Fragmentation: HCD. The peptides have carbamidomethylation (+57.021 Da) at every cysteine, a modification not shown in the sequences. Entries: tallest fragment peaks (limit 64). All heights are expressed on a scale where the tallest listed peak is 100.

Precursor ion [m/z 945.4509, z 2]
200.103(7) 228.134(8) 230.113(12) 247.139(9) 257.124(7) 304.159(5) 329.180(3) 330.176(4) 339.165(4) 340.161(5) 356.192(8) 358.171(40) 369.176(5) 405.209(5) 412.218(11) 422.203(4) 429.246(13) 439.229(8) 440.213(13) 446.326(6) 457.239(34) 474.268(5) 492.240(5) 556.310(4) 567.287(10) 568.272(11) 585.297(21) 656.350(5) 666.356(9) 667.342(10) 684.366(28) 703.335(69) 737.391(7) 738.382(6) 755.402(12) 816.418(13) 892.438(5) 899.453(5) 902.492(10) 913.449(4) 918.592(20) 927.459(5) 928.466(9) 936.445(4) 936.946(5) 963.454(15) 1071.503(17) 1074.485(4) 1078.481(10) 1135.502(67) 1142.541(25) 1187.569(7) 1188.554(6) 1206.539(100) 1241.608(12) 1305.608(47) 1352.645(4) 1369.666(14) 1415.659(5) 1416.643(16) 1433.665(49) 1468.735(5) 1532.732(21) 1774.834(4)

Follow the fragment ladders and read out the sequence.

With m/z 945.4509 and charge 2+, the precursor has a neutral mass of 1888.887 Da.

y series, reading in from the C-terminus, initial value water plus a proton (19.018):
y2 304.159: +285.141 = a gap, perhaps E + R, or V + W
y3 405.209: +101.050 = T
y4 492.240: +87.031 = S
y6 703.335: +211.095 = a gap, perhaps N + P
y7 816.418: +113.083 = L/I
y8 963.454: +147.036 = M(+15.99)
y9 1078.481: +115.027 = D
y10 1135.502: +57.021 = G
y11 1206.539: +71.037 = A
y12 1305.608: +99.069 = V
y13 1433.665: +128.057 = Q
y14 1532.732: +99.067 = V
The gap from the last y ion to the whole peptide (MH+) is 357.16, which corresponds to an unassigned stretch

b-ion ladder, read starting at the N-terminus, from a single proton (1.007):
b? 230.113: +229.106 = a gap, perhaps Q + T
b? 358.171: +128.058 = Q
b? 457.239: +99.068 = V
b? 585.297: +128.058 = Q
b? 684.366: +99.069 = V
b? 755.402: +71.036 = A
b? 927.459: +172.057 = a gap, perhaps D + G
b? 1074.485: +147.026 = M(+15.99)
b? 1187.569: +113.084 = L/I

Together the steps give {229.106}QVQVAGDM(+15.99)L{211.095}ST{285.141}, with each open stretch written as its mass. Each L may be isoleucine.

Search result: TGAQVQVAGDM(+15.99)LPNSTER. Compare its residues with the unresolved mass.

The gap of 229.106 is TGA, calculated 229.106.
The gap of 211.095 is PN, calculated 211.096.
The gap of 285.141 is ER, calculated 285.144.
Peptide mass: 1888.895 Da (calculated).

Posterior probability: 99%
Assigned peaks: y2 304.159, y3 405.209, y4 492.240, y6 703.335, y7 816.418, y8 963.454, y9 1078.481, y10 1135.502, y11 1206.539, y12 1305.608, y13 1433.665, y14 1532.732, b3 230.113, b4 358.171, b5 457.239, b6 585.297, b7 684.366, b8 755.402, b10 927.459, b11 1074.485, b12 1187.569, y10-CH4SO 1071.503, y11-CH4SO 1142.541, y12-CH4SO 1241.608, y13-CH4SO 1369.666, y13-H2O 1415.659, y13-NH3 1416.643, y14-CH4SO 1468.735, b4-H2O 340.161, b5-H2O 439.229, b5-NH3 440.213, b6-H2O 567.287, b6-NH3 568.272, b7-H2O 666.356, b7-NH3 667.342, b8-H2O 737.391, b8-NH3 738.382, a4 330.176, a5 429.246, a10 899.453, prec-CH4SO^2 913.449, prec-H2O^2 936.445, prec-NH3^2 936.946, int AQ 200.103, int QV 228.134, int GAQ 257.124, int QVQ 356.192, int LPNS 412.218